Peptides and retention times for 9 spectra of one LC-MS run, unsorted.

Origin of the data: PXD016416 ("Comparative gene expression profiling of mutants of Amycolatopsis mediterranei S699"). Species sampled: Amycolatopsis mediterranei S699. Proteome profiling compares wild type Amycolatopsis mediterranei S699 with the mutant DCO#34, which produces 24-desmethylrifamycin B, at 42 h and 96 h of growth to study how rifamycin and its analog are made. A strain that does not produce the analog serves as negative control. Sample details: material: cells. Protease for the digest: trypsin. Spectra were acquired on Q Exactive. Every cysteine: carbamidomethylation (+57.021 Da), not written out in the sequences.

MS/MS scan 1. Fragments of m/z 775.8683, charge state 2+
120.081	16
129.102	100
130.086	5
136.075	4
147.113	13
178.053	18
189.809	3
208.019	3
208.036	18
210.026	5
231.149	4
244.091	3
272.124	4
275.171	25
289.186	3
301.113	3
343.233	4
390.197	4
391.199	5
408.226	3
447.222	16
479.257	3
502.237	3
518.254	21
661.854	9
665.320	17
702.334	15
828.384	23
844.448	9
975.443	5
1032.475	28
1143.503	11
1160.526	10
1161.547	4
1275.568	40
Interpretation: FKDQGFYFAGDGAK, 0.99
Fragment assignments:
mz,ion
147.113,y1
275.171,y3
390.197,y4
447.222,y5
518.254,y6
665.320,y7
828.384,y8
975.443,y9
1032.475,y10
1160.526,y11
1275.568,y12
702.334,y13^2+
391.199,b3
1161.547,b10
129.102,y1-H2O
130.086,y1-NH3
502.237,b4-NH3
1143.503,b10-H2O
244.091,int(DQ)
301.113,int(DQG)
120.081,imm. F
136.075,imm. Y
RT: 38.2 min

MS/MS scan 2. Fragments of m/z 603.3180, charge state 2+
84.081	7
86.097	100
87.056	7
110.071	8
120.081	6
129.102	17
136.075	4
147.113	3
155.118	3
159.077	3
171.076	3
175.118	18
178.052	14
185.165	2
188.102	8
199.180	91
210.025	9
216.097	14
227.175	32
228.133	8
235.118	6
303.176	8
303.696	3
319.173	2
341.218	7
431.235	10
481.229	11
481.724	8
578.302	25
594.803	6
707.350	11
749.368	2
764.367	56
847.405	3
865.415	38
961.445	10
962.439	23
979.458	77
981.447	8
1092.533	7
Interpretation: LLNTGEFQQR, 0.99
Fragment assignments:
mz,ion
175.118,y1
303.176,y2
431.235,y3
578.302,y4
707.350,y5
764.367,y6
865.415,y7
979.458,y8
1092.533,y9
227.175,b2
341.218,b3
847.405,y7-H2O
961.445,y8-H2O
962.439,y8-NH3
481.229,y8-H2O^2+
199.180,a2
594.803,prec-NH3^2+
159.077,int(TG)
188.102,int(NT-CO)
216.097,int(NT)
228.133,int(LN)
86.097,imm. L/I
87.056,imm. N
120.081,imm. F
RT: 41.3 min

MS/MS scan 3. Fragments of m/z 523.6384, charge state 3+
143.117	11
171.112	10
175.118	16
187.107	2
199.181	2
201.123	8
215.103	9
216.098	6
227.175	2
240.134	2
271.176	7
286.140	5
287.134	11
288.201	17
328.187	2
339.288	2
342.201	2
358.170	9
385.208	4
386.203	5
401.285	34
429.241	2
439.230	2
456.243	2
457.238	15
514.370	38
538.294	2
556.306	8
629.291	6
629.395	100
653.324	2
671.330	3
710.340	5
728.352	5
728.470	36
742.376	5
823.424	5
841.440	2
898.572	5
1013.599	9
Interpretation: VASQAVDGLVDIIIR, 0.99
Fragment assignments:
mz,ion
175.118,y1
288.201,y2
401.285,y3
514.370,y4
629.395,y5
728.470,y6
898.572,y8
1013.599,y9
171.112,b2
386.203,b4
457.238,b5
556.306,b6
671.330,b7
728.352,b8
841.440,b9
271.176,y2-NH3
240.134,b3-H2O
439.230,b5-H2O
538.294,b6-H2O
653.324,b7-H2O
710.340,b8-H2O
823.424,b9-H2O
143.117,a2
429.241,a5
187.107,int(VD-CO)
199.181,int(II-CO)
215.103,int(VD)
216.098,int(SQ)
227.175,int(II)
286.140,int(AVD)
287.134,int(ASQ)
328.187,int(LVD)
342.201,int(DII)
358.170,int(ASQA)
385.208,int(VDGL)
RT: 67.1 min

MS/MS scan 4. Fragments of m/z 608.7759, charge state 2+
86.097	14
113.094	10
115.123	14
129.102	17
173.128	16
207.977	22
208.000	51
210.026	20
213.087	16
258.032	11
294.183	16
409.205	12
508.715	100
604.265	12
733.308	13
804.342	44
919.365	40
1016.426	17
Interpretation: LSPDAEDQADR, 0.99
Fragment assignments:
mz,ion
604.265,y5
733.308,y6
804.342,y7
919.365,y8
1016.426,y9
508.715,y9^2+
173.128,a2
213.087,int(PD)
86.097,imm. L/I
RT: 25.0 min

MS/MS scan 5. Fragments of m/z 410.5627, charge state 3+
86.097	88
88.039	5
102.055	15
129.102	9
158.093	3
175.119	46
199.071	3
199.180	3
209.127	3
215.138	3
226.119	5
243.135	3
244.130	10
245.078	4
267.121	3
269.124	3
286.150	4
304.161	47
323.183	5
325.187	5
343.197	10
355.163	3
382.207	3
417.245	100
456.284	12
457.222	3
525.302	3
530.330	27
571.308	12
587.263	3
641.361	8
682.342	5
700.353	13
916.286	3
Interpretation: DKVLDELLER, 0.99
Fragment assignments:
mz,ion
175.119,y1
304.161,y2
417.245,y3
209.127,y3^2+
530.330,y4
244.130,b2
343.197,b3
456.284,b4
571.308,b5
700.353,b6
158.093,y1-NH3
286.150,y2-H2O
641.361,y5-H2O
226.119,b2-H2O
325.187,b3-H2O
682.342,b6-H2O
88.039,a1
215.138,int(EL-CO)
243.135,int(EL)
245.078,int(DE)
86.097,imm. L/I
102.055,imm. E
RT: 44.3 min

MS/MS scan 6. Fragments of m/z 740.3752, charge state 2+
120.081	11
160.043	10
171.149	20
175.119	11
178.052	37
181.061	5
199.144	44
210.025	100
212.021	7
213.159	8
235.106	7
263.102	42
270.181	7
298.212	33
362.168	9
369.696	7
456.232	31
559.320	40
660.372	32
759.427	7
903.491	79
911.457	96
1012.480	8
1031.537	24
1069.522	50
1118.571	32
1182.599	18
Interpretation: FDVSQGSVTPSSIR, 0.99
Fragment assignments:
mz,ion
175.119,y1
559.320,y5
660.372,y6
759.427,y7
903.491,y9
1031.537,y10
1118.571,y11
263.102,b2
362.168,b3
235.106,a2
120.081,imm. F
RT: 38.2 min

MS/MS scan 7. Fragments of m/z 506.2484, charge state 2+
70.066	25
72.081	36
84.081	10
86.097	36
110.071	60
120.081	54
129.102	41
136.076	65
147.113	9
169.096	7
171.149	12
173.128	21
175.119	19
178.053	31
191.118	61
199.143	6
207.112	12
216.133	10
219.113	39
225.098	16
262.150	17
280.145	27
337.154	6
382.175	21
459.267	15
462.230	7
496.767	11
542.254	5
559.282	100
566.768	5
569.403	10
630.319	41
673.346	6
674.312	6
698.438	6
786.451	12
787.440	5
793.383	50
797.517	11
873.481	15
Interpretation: AFYAPAESR, 0.99
Fragment assignments:
mz,ion
175.119,y1
262.150,y2
462.230,y4
559.282,y5
280.145,y5^2+
630.319,y6
793.383,y7
219.113,b2
382.175,b3
542.254,y5-NH3
191.118,a2
169.096,int(AP)
70.066,imm. P
120.081,imm. F
136.076,imm. Y
RT: 31.1 min

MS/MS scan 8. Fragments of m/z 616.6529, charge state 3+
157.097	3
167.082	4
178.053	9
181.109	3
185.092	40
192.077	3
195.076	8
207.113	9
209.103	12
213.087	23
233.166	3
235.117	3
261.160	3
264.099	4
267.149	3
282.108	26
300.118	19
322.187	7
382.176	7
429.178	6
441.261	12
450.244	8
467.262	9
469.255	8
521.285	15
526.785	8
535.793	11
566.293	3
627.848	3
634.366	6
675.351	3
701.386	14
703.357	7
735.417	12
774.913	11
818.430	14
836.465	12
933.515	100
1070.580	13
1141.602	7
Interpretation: DPSFFLAHPTTIAAFGR, 0.99
Fragment assignments:
mz,ion
450.244,y4
521.285,y5
634.366,y6
735.417,y7
836.465,y8
933.515,y9
467.262,y9^2+
1070.580,y10
535.793,y10^2+
1141.602,y11
627.848,y12^2+
701.386,y13^2+
774.913,y14^2+
818.430,y15^2+
213.087,b2
300.118,b3
526.785,y10-H2O^2+
195.076,b2-H2O
282.108,b3-H2O
429.178,b4-H2O
185.092,a2
181.109,int(AH-CO)
209.103,int(AH)
233.166,int(FL-CO)
235.117,int(HP)
261.160,int(FL)
322.187,int(LAH)
382.176,int(SFF)
469.255,int(FLAH)
RT: 51.6 min

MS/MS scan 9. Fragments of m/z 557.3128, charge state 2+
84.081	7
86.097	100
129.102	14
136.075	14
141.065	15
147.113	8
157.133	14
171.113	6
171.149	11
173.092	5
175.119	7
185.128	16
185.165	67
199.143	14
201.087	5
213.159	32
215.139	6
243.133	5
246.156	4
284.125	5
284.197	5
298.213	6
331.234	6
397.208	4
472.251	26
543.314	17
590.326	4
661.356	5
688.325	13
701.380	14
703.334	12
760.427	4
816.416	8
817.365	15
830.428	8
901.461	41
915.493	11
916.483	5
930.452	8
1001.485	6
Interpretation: IVAEGTPDALK, 0.99
Fragment assignments:
mz,ion
147.113,y1
331.234,y3
543.314,y5
701.380,y7
830.428,y8
901.461,y9
213.159,b2
284.197,b3
129.102,y1-H2O
185.165,a2
157.133,int(AL-CO)
171.113,int(VA)
173.092,int(AE-CO)
185.128,int(AL)
201.087,int(AE)
284.125,int(PDA)
397.208,int(PDAL)
84.081,imm. K-NH3
86.097,imm. L/I
RT: 32.0 min